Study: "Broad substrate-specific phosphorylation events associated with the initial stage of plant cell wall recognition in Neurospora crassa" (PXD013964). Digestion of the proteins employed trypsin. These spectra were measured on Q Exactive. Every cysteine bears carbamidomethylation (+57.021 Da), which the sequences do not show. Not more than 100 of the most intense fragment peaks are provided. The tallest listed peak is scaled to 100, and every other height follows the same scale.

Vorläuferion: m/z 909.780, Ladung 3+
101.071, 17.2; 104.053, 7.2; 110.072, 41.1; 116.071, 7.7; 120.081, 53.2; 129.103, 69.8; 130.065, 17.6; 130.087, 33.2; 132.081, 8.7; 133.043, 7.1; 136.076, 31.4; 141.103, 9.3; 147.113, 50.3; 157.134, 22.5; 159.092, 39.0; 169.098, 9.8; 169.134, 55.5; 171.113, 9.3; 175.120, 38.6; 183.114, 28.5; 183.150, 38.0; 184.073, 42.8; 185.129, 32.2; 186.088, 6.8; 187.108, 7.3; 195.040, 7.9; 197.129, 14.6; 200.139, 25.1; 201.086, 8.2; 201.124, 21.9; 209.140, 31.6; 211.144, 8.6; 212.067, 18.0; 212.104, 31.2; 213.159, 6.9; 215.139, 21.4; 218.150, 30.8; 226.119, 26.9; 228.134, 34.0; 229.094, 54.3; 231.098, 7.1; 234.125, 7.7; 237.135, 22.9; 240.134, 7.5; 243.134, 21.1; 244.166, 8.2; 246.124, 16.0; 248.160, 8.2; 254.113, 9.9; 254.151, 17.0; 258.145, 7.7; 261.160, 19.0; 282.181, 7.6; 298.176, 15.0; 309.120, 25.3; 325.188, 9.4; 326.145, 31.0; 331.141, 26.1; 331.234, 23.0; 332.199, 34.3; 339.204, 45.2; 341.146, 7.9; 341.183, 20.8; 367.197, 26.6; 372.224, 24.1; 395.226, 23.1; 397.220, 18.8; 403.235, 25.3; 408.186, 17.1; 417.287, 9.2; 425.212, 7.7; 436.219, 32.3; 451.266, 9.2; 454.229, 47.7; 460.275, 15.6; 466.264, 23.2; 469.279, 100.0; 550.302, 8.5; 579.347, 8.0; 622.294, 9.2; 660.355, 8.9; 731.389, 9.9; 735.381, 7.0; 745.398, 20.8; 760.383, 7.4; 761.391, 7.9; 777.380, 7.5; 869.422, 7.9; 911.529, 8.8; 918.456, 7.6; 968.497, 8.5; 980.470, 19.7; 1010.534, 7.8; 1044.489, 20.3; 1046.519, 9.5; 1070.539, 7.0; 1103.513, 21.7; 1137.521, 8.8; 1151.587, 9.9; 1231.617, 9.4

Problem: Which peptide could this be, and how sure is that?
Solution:
1) (pyro)-QAALSWGATEGQAELKDEQAAEEIAK 99%

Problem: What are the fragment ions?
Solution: {"101.071": "imm(Q)", "129.103": "y1-H2O", "130.087": "y1-NH3", "147.113": "y1", "159.092": "imm(W)", "200.139": "y2-H2O", "201.124": "y2-NH3", "218.150": "y2", "226.119": "a3", "254.113": "b3", "331.141": "int(SWG)", "331.234": "y3", "339.204": "a4", "367.197": "b4", "436.219": "b5-H2O", "454.229": "b5", "460.275": "y4", "622.294": "b6-H2O", "660.355": "y6", "731.389": "y7", "869.422": "b9", "980.470": "y18^2+", "1103.513": "y10", "1231.617": "y11"}

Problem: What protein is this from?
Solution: Hyaluronan/mRNA-binding protein domain-containing protein (NCU00225, Q7RZY6), residues 126 to 151.

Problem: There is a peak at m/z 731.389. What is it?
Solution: The identity of the m/z 731.389 peak is y7: the last 7 residues (AAEEIAK), charge 1+.

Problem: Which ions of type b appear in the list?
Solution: b3, b4, b5 and b9.

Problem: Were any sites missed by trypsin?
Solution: 1 left uncut: after K16.